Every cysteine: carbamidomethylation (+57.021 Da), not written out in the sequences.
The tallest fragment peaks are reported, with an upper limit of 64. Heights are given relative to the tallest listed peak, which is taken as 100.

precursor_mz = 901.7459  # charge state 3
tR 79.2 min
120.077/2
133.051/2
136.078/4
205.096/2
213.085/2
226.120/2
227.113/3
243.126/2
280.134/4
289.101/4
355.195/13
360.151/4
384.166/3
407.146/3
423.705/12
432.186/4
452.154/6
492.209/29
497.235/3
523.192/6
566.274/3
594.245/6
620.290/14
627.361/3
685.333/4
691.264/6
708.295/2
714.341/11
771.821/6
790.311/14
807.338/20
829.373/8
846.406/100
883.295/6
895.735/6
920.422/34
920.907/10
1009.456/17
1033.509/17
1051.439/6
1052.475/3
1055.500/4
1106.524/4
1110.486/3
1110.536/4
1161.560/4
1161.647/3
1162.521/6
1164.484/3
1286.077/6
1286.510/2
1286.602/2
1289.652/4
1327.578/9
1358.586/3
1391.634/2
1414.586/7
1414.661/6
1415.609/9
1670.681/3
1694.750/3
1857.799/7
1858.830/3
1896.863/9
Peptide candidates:
1. AGCYAANVIIQQSGCTYPEKPDFN, 0.99
Modified residues: only the fixed ones
Theoretical neutral mass: 2702.2105 Da
Share of listed intensity explained: 79%
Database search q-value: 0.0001
Observed mass: 2702.216 Da
Residues whose order the peaks leave open: A1-C3, N7-V8, G14-C15, P18-E19, P21-D22
Fragment assignments:
120.077/2 unknown
133.051/2 unknown
136.078/4 imm. Y
205.096/2 unknown
213.085/2 int. PD
226.120/2 unknown
227.113/3 unknown
243.126/2 unknown
280.134/4 y2+
289.101/4 b3+
355.195/13 int. PEK
360.151/4 int. PDF
384.166/3 unknown
407.146/3 unknown
423.705/12 y7++
432.186/4 unknown
452.154/6 b4+
492.209/29 y4+
497.235/3 unknown
523.192/6 b5+
566.274/3 unknown
594.245/6 b6+
620.290/14 y5+
627.361/3 unknown
685.333/4 unknown
691.264/6 b7-NH3+
708.295/2 unknown
714.341/11 int. PEKPDF
771.821/6 y13++
790.311/14 b8-NH3+
807.338/20 b8+
829.373/8 y7-NH3+
846.406/100 y7+
883.295/6 unknown
895.735/6 parent-H2O+++
920.422/34 b9+
920.907/10 unknown
1009.456/17 y8+
1033.509/17 b10+
1051.439/6 unknown
1052.475/3 unknown
1055.500/4 y18++
1106.524/4 b20++
1110.486/3 y9+
1110.536/4 unknown
1161.560/4 b11+
1161.647/3 unknown
1162.521/6 unknown
1164.484/3 unknown
1286.077/6 b23++
1286.510/2 unknown
1286.602/2 unknown
1289.652/4 b12+
1327.578/9 y11+
1358.586/3 unknown
1391.634/2 unknown
1414.586/7 y12+
1414.661/6 unknown
1415.609/9 unknown
1670.681/3 y14+
1694.750/3 b16+
1857.799/7 b17+
1858.830/3 unknown
1896.863/9 y16+

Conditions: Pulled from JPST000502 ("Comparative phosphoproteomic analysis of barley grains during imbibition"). Sample details: organism: Hordeum vulgare; strain: Golden Promise; material: embryo; extract: phosphopeptide enrichment (HAMMOC, titania). The digest was prepared with trypsin. Spectra were acquired on TripleTOF 5600.